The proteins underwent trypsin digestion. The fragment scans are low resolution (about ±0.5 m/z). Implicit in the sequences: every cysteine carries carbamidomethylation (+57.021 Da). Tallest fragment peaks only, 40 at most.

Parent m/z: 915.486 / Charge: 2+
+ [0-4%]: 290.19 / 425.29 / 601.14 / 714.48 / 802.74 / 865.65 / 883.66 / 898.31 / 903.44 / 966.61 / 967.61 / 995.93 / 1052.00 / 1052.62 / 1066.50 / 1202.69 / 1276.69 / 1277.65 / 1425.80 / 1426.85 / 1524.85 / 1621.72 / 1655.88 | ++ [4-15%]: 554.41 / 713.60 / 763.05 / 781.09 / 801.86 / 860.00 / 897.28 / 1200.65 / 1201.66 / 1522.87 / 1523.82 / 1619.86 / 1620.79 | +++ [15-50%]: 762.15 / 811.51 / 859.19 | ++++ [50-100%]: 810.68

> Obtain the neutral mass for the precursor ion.
Result 1828.957 Da; calc: (m/z − 1.00728) × 2.

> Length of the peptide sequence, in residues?
Number of residues: 16.

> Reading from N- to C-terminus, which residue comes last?
R, arginine.

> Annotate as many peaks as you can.
b3-H2O 290.19, y3 425.29, y4 554.41, y12++ 713.60, y13++ 762.15, y14++ 810.68, y15++ 859.19, y8 966.61, y10 1200.65, y10 iso1 1201.66, b12 1276.69, b12 iso1 1277.65, y12 1425.80, y12 iso1 1426.85, y13 1522.87, y13 iso1 1523.82, y14 1619.86, y14 iso1 1620.79, b15 1655.88

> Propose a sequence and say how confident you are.
- LPPPPQPHPSLDELHR (0.99)

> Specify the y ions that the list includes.
y3, y4, y8, y10, y12, y13, y14 and y15.

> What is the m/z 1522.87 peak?
At m/z 1522.87 the ion is y13, which denotes the last 13 residues (PPQPHPSLDELHR), charge 1+.